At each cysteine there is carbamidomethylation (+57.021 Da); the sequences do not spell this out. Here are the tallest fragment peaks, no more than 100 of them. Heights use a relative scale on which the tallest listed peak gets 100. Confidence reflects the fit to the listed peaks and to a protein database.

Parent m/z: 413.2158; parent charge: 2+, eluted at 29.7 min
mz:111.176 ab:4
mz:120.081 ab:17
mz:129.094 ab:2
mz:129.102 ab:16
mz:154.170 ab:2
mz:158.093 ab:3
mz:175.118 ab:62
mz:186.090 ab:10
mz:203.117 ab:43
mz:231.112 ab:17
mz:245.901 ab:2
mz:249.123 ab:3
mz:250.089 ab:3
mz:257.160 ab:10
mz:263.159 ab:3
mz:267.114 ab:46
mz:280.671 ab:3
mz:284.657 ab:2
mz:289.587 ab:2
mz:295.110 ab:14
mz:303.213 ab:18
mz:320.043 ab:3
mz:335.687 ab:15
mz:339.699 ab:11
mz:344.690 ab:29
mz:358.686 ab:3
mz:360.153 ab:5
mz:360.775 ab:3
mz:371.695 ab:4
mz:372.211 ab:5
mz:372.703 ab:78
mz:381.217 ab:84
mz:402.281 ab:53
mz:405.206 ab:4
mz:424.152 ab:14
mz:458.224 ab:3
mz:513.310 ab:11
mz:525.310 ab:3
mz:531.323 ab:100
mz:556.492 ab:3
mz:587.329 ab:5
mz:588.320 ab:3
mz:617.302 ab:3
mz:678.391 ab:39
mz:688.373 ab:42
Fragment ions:
y1 175.118
y2 303.213
y3 402.281
y4 531.323
y5 678.391
y5^2 339.699
b2 295.110
b3 424.152
y1-NH3 158.093
y4-H2O 513.310
y4-H2O^2 257.160
b2-CH4SO 231.112
b3-CH4SO 360.153
a2 267.114
precursor-CH4SO^2 381.217
immonium F 120.081
Suggested sequence: M[Oxidation]FEVKR (confidence 99%)
Mods: oxidation on M1
Calculated monoisotopic mass: 824.4215 Da
Protein: Coiled-coil domain-containing protein 134 (CCDC134, Q9H6E4)
Protein positions: 38-43

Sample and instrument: Origin (species): Homo sapiens. Proteins were cut into peptides with trypsin. Fragmentation: HCD.